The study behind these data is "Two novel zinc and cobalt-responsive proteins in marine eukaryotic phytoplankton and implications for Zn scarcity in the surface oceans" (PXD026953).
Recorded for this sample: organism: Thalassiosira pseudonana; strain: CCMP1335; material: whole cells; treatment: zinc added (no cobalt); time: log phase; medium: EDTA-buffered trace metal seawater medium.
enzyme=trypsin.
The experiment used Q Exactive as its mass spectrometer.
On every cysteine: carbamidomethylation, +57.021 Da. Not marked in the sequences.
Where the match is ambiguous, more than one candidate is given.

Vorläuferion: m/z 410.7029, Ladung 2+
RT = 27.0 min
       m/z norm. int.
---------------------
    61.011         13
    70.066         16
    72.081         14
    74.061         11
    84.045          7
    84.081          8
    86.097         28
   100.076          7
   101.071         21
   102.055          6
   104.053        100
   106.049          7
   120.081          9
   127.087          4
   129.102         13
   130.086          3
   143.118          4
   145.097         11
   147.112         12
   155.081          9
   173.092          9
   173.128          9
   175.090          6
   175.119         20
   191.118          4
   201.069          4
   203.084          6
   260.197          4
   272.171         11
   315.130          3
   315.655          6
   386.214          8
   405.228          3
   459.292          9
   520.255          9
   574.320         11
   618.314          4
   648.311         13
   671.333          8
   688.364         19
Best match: ATQDMVR (highly likely, 95%)
Chemical formula: C32H57N11O12S
Monoisotopic mass: 819.3909 Da
Precursor error: +0.4 ppm
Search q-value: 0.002
Precursor neutral mass: 819.391 Da
Residues the ladder does not order: A1-T2, M5-V6
Ions assigned: imm(M) at 104.053, imm(Q) at 101.071, y1 at 175.119, imm(V) at 72.081, y5 at 648.311, imm(T) at 74.061, a2 at 145.097, b2 at 173.092, b2-H2O at 155.081, y4 at 520.255, imm(Q-NH3) at 84.045, y5-H2O++ at 315.655, y3 at 405.228